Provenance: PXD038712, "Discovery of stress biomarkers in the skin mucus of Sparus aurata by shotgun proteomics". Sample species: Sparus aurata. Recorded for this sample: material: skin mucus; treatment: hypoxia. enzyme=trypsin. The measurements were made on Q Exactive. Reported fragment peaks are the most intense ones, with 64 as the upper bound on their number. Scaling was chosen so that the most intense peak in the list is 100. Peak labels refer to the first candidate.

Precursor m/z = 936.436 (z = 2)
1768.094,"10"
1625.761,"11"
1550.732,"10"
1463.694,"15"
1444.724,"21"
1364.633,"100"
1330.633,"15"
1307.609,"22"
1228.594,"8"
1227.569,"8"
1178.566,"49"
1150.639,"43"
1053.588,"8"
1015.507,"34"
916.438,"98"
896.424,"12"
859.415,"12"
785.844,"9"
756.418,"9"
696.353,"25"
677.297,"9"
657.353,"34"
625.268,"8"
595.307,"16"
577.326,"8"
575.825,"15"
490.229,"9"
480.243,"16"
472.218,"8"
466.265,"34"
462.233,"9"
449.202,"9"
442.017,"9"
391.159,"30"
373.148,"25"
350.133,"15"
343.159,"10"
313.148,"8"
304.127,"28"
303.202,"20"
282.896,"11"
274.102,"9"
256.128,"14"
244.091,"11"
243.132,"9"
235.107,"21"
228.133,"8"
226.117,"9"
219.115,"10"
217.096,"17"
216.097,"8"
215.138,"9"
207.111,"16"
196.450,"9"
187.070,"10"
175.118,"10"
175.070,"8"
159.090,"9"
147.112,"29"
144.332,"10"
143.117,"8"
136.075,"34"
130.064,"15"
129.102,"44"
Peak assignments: 147.11: y1 +K | 303.20: y3 +GV | 466.27: y4 +Y | 595.31: y5 +E | 696.35: y6 +T | 859.42: y7 +Y | 916.44: y8 +G | 1015.51: y9 +V | 1178.57: y10 +Y | 1307.61: y11 +E | 1364.63: y12 +G | 1463.69: y13 +V | 1550.73: y14 +S | 235.11: b2 +FS | 129.10: y1-H2O | 217.10: b2-H2O | 304.13: b3-H2O | 391.16: b4-H2O | 490.23: b5-H2O | 207.11: a2 | 175.07: int(SS) | 187.07: int(GE) | 350.13: int(GEY) | 449.20: int(VGEY) | 136.08: Y immonium
Top hit: FSSSVGEYVGYTEYGVK 99%
Chemical formula: C86H122N18O29
Calculated mass: 1870.8625 Da
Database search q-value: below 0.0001
Source protein: HLA class II histocompatibility antigen, DRB1-4 beta chain-like (LOC115577687, A0A671TU64)
Organism: Sparus aurata